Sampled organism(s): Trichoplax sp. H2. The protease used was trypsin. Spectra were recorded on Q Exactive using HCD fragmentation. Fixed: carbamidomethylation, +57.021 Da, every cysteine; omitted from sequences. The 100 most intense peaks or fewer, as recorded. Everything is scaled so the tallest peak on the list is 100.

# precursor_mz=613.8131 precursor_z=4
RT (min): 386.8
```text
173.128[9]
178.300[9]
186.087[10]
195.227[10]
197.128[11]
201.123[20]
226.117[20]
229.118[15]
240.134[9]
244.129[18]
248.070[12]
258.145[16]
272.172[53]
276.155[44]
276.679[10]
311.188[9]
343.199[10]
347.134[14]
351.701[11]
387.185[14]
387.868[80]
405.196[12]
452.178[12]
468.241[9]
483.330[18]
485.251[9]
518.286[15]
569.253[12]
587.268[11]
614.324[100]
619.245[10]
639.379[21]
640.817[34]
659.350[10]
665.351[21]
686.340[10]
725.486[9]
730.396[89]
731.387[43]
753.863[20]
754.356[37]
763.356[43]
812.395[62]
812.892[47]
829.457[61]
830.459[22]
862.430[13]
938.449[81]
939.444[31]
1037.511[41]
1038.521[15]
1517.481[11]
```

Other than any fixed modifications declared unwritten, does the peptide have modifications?
None to report.

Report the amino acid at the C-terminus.
K, lysine.

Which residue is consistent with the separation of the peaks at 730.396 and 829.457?
Delta = 99.061; match: valine (V) (residue mass 99.068).

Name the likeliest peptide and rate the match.
KLQISCVVEDDKVGTDFLEEK
Estimated confidence: near certain, 99%

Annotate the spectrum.
173.128 -> int. IS-CO, 201.123 -> int. IS, 229.118 -> int. VE, 244.129 -> int. DK, 248.070 -> int. SC, 258.145 -> y2-H2O, 276.155 -> y2, 276.679 -> b5-H2O++, 343.199 -> int. DKV, 387.185 -> y3-H2O, 405.196 -> y3, 483.330 -> b4, 518.286 -> y4, 640.817 -> y11++, 665.351 -> y5, 730.396 -> b6, 753.863 -> y13-H2O++, 754.356 -> y13-NH3++, 763.356 -> y6-NH3, 812.395 -> y14++, 812.892 -> y14++ M+1, 829.457 -> b7, 830.459 -> b7 M+1, 938.449 -> y8, 1037.511 -> y9, 1038.521 -> y9 M+1

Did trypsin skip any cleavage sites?
2 (after K1 and K12).

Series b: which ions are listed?
b4, b6 and b7.

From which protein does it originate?
Translation elongation factor EF1B beta/delta subunit guanine nucleotide exchange domain-containing protein (TRIADDRAFT_38008, B3S2B9, Trichoplax adhaerens), residues 57 to 77.